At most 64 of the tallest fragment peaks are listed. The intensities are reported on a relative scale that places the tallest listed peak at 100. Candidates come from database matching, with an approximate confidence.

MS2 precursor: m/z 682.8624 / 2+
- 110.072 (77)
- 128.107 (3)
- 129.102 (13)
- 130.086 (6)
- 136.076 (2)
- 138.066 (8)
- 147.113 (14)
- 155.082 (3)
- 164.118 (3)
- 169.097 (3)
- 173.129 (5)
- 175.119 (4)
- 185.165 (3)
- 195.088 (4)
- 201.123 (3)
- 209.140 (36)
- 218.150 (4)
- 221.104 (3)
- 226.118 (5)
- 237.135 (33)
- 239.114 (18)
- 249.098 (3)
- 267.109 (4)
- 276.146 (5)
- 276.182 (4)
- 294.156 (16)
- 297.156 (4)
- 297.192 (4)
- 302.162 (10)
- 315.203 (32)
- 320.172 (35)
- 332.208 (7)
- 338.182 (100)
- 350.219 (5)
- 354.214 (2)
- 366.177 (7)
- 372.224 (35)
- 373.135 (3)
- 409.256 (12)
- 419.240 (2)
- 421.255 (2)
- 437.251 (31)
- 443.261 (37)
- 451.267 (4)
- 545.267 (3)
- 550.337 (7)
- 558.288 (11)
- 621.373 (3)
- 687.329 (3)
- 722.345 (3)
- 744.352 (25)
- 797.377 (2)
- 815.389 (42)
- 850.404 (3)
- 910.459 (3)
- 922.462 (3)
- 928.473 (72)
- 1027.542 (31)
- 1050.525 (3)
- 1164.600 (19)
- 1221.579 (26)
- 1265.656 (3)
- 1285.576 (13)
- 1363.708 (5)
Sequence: VTHVIAGEDAGPAK
Reliability: near certain
Could also be: none
Modifications: none
Elemental formula: C59H97N17O20
Calculated mass: 1363.7096 Da
Error: +0.5 ppm
Explained intensity: 85%
Cleavages seen: 13 of 13
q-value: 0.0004
Residues the ladder does not order: none
Identified fragments:
- 110.072 (77) (imm H)
- 128.107 (3) (?)
- 129.102 (13) (y1-H2O+)
- 130.086 (6) (y1-NH3+)
- 136.076 (2) (?)
- 138.066 (8) (?)
- 147.113 (14) (y1+)
- 155.082 (3) (internal-GP)
- 164.118 (3) (?)
- 169.097 (3) (internal-PA)
- 173.129 (5) (a2+)
- 175.119 (4) (?)
- 185.165 (3) (?)
- 195.088 (4) (?)
- 201.123 (3) (b2+)
- 209.140 (36) (internal-HV-CO)
- 218.150 (4) (y2+)
- 221.104 (3) (internal-TH-H2O)
- 226.118 (5) (internal-AGP)
- 237.135 (33) (internal-HV)
- 239.114 (18) (internal-TH)
- 249.098 (3) (?)
- 267.109 (4) (?)
- 276.146 (5) (?)
- 276.182 (4) (?)
- 294.156 (16) (?)
- 297.156 (4) (internal-AGPA)
- 297.192 (4) (y3-H2O+)
- 302.162 (10) (?)
- 315.203 (32) (y3+)
- 320.172 (35) (b3-H2O+)
- 332.208 (7) (?)
- 338.182 (100) (b3+)
- 350.219 (5) (internal-HVI)
- 354.214 (2) (y4-H2O+)
- 366.177 (7) (?)
- 372.224 (35) (y4+)
- 373.135 (3) (internal-AGED)
- 409.256 (12) (a4+)
- 419.240 (2) (b4-H2O+)
- 421.255 (2) (internal-HVIA)
- 437.251 (31) (b4+)
- 443.261 (37) (y5+)
- 451.267 (4) (internal-THVI)
- 545.267 (3) (?)
- 550.337 (7) (b5+)
- 558.288 (11) (y6+)
- 621.373 (3) (b6+)
- 687.329 (3) (y7+)
- 722.345 (3) (?)
- 744.352 (25) (y8+)
- 797.377 (2) (y9-H2O+)
- 815.389 (42) (y9+)
- 850.404 (3) (?)
- 910.459 (3) (y10-H2O+)
- 922.462 (3) (b9+)
- 928.473 (72) (y10+)
- 1027.542 (31) (y11+)
- 1050.525 (3) (b11+)
- 1164.600 (19) (y12+)
- 1221.579 (26) (?)
- 1265.656 (3) (y13+)
- 1285.576 (13) (?)
- 1363.708 (5) (?)

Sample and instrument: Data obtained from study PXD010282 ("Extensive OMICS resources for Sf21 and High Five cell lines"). The study covers Spodoptera frugiperda and Trichoplusia ni. Peptides were generated by digestion with trypsin. Fragments with a clear isotope pattern were recalculated as singly charged ions.